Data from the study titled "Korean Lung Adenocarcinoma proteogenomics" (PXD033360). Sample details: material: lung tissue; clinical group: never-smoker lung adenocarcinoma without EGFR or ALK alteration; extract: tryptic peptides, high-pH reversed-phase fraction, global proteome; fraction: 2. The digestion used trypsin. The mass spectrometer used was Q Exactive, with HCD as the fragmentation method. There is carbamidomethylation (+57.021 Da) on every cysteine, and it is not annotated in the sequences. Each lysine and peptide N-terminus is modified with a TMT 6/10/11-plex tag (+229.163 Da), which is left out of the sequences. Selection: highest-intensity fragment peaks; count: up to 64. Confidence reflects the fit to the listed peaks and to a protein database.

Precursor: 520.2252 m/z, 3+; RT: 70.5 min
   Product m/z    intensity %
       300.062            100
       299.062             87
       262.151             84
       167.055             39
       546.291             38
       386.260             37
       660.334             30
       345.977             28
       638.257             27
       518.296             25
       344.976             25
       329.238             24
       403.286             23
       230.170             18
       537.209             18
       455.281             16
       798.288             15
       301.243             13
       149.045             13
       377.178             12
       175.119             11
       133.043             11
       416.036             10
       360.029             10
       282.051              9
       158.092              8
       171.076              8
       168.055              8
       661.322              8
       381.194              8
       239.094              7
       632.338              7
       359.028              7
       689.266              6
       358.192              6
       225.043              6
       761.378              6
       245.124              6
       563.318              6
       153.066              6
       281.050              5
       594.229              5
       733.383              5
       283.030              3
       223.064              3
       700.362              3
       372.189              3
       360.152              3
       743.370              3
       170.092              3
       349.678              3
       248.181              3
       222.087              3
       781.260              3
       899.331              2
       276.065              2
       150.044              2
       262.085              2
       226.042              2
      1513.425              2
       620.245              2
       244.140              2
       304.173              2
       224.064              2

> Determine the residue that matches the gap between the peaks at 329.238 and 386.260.
Gap 57.022: glycine (G), residue mass 57.021.

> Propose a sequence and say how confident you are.
VGCNTCTCDSR
Certainty: confident, 99%

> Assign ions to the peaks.
133.043 (imm. C(cam)) | 158.092 (y1-NH3) | 175.119 (y1) | 230.170 (whole tag) | 244.140 (y2-H2O) | 245.124 (y2-NH3) | 262.085 (int(TC)) | 262.151 (y2) | 276.065 (int(CD)) | 301.243 (a1) | 329.238 (b1) | 360.152 (y3-NH3) | 377.178 (y3) | 386.260 (b2) | 518.296 (a3) | 537.209 (y4) | 546.291 (b3) | 620.245 (y5-H2O) | 632.338 (a4) | 638.257 (y5) | 660.334 (b4) | 733.383 (a5) | 743.370 (b5-H2O) | 761.378 (b5) | 781.260 (y6-NH3) | 798.288 (y6) | 899.331 (y7)

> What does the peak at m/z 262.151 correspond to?
m/z 262.151 represents y2, namely the last 2 residues (SR), charge 1+.

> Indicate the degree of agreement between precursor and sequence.
The error is +0.1 ppm, given a calculated m/z of 520.2252.